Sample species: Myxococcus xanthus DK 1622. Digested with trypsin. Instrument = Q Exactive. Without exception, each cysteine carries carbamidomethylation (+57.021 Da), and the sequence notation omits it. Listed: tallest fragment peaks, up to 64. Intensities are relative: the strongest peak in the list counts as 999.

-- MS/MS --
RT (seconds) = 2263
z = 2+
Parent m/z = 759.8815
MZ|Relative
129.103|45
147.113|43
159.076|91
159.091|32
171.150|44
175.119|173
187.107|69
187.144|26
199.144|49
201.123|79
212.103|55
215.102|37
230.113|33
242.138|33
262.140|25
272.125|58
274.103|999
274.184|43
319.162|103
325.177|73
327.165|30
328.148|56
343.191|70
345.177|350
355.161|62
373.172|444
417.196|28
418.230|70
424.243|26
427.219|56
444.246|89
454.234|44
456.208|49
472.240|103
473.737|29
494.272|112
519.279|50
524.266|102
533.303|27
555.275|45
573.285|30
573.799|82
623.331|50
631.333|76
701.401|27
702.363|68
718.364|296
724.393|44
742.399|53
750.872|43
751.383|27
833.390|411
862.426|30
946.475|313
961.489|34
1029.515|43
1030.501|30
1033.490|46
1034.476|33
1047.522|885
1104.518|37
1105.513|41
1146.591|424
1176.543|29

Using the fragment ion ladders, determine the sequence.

Neutral mass 1517.748 Da (precursor m/z 759.8815, 2+).

Take water plus a proton (19.018) as the start and read the y series from the C-terminus:
y1 175.119: +156.101 = R
y2 274.184: +99.065 = V
y4 494.272: +220.088 = a gap that fits G + Y (order open)
y5 631.333: +137.061 = H
y6 718.364: +87.031 = S
y7 833.390: +115.026 = D
y8 946.475: +113.085 = L/I
y9 1047.522: +101.047 = T
y10 1146.591: +99.069 = V
Delta mass, final y ion to intact peptide (MH+): 372.16 = a gap consistent with W + W

b ions, from the N-terminus, starting at a proton (1.007):
b2 159.076: +158.069 = a gap that fits A + S, or G + T (order open)
b3 274.103: +115.027 = D
b4 373.172: +99.069 = V
b5 472.240: +99.068 = V
b6 573.285: +101.045 = T

These singly charged ions give only part of the sequence: <158.069>DVVTLDSH<220.088>VR. I and L are not distinguished.

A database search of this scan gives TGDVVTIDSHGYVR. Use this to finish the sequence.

158.069 Da is TG, whose residues add up to 158.069.
220.088 Da is GY, whose residues add up to 220.085.
The whole peptide comes to 1517.747 Da, against 1517.748 measured.

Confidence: 99%
Assigned peaks:
274.103	b3+
1047.522	y9+
373.172	b4+
1146.591	y10+
833.390	y7+
345.177	a4+
946.475	y8+
718.364	y6+
175.119	y1+
494.272	y4+
472.240	b5+
524.266	y9++
159.076	b2+
444.246	a5+
573.799	y10++
201.123	int(VT)
631.333	y5+
187.107	int(DV-CO)
355.161	b4-H2O+
272.125	int(GDV)
623.331	y11++
199.144	int(VV)
555.275	b6-H2O+
171.150	int(VV-CO)
454.234	b5-H2O+
274.184	y2+
750.872	prec-H2O++
1029.515	y9-H2O+
215.102	int(DV)
1030.501	y9-NH3+
573.285	b6+
473.737	y8++
417.196	y7++